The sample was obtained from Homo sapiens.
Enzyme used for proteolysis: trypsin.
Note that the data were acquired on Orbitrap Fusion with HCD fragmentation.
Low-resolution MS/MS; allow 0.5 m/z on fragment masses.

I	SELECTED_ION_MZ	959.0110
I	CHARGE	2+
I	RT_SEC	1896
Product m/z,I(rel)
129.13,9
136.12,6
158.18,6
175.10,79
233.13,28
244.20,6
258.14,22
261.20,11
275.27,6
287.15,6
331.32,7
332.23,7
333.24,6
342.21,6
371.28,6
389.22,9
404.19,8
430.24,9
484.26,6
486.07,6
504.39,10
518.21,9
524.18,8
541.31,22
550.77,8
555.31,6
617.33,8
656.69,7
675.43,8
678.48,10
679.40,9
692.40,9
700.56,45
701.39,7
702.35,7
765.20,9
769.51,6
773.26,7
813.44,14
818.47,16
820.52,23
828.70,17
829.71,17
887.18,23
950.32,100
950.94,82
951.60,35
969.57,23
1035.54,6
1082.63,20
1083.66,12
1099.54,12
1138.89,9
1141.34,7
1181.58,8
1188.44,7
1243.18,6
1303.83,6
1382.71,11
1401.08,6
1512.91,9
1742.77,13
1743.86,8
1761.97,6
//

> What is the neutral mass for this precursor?
1916.007 Da, where the mass equals 2 times (m/z − 1.00728).

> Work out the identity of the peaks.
{"y(1)": 175.10, "y(2)": 331.32, "y(8)": 1099.54, "y(10)++": 656.69, "y(11)++": 700.56, "y(12)++": 765.20, "y(13)++": 828.70, "b(2)": 261.20, "b(3)": 389.22, "b(4)": 518.21, "b(7)": 818.47, "b(14)": 1742.77, "y(1)-NH3": 158.18, "y(4)-NH3": 541.31, "y(5)-NH3": 678.48, "y(7)-NH3": 969.57, "y(8)-NH3": 1082.63, "y(9)-NH3": 1181.58, "y(11)-NH3": 1382.71, "b(3)-H2O": 371.28, "a(2)": 233.13, "precursor-H2O++": 950.32, "precursor-NH3++": 950.94, "Imm-Y": 136.12, "y(8)-NH3 isotope": 1083.66, "b(14) isotope": 1743.86}

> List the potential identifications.
FLQESNVLYQHNLRR
Estimated confidence: near certain, 99%

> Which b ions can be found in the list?
b2, b3, b4, b7 and b14.